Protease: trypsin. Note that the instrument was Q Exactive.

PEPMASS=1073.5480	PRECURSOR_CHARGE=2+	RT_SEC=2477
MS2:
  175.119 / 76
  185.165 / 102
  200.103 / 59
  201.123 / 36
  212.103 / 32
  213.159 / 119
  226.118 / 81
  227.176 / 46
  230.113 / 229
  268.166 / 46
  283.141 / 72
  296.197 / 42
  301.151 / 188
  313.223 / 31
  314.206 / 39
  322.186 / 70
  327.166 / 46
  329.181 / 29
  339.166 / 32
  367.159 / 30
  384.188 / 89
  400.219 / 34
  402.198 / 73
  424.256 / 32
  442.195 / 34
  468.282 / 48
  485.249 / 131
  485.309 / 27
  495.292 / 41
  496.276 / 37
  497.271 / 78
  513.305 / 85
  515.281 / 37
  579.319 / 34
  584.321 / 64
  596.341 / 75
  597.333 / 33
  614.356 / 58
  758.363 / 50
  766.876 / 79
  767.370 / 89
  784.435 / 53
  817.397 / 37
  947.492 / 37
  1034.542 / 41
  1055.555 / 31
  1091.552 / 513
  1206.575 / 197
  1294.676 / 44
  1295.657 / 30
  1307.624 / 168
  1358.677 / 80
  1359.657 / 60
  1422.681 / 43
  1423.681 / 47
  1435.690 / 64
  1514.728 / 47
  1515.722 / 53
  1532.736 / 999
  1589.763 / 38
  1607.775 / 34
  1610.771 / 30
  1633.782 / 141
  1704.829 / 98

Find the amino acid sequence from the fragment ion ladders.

Neutral precursor mass: 2145.081 Da, from m/z 1073.5480 at charge 2+.

y ladder, starting at 19.018 for water plus a proton, read from the C-terminus:
y1 175.119: +156.101 = R
y2 322.186: +147.067 = F
y3 485.249: +163.063 = Y
y4 584.321: +99.072 = V
y6 784.435: +200.114 = a gap that fits L/I + S, or T + V (order open)
y7 947.492: +163.057 = Y
y8 1034.542: +87.050 = S
y9 1091.552: +57.010 = G
y10 1206.575: +115.023 = tentatively D
y11 1307.624: +101.049 = T
y12 1435.690: +128.066 = Q
y13 1532.736: +97.046 = P
y14 1633.782: +101.046 = T
y15 1704.829: +71.047 = A
Last y -> MH+ (whole peptide): 441.26 = a gap of unknown composition

Here is the b series, read from the N-terminus and starting from a proton (1.007):
b2 213.159: +212.152 = a gap that fits L/I + V (order open)
b3 314.206: +101.047 = T
b5 513.305: +199.099 = a gap that fits A + Q (order open)
b6 614.356: +101.051 = T

b 314.206 plus y 1704.829 differs from the neutral mass plus two protons by 128.06 = Q

These singly charged ions give only part of the sequence: [gap 212.152]TQATPQT[gap 115.023]GSY[gap 200.114]VYFR.

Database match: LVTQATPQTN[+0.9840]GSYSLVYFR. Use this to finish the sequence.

The gap of 212.152 is LV, calculated 212.152.
The gap of 115.023 is N[+0.9840], calculated 115.027.
The gap of 200.114 is SL, calculated 200.116.
The peptide's calculated mass is 2145.074 Da.

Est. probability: 0.99
What each peak is: 175.119 = y1, 322.186 = y2, 485.249 = y3, 584.321 = y4, 784.435 = y6, 947.492 = y7, 1034.542 = y8, 1091.552 = y9, 1206.575 = y10, 1307.624 = y11, 1435.690 = y12, 1532.736 = y13, 766.876 = y13++, 1633.782 = y14, 817.397 = y14++, 1704.829 = y15, 213.159 = b2, 314.206 = b3, 513.305 = b5, 614.356 = b6, 1514.728 = y13-H2O, 1515.722 = y13-NH3, 758.363 = y13-NH3++, 296.197 = b3-H2O, 424.256 = b4-H2O, 495.292 = b5-H2O, 496.276 = b5-NH3, 596.341 = b6-H2O, 597.333 = b6-NH3, 185.165 = a2, 485.309 = a5, 200.103 = QA internal, 201.123 = VT internal, 212.103 = TQ-H2O internal, 226.118 = PQ internal, 230.113 = TQ internal, 283.141 = TQA-H2O internal, 301.151 = TQA internal, 327.166 = TPQ internal, 329.181 = VTQ internal, 400.219 = VTQA internal, 402.198 = TQAT internal, 442.195 = PQTN[+0.9840] internal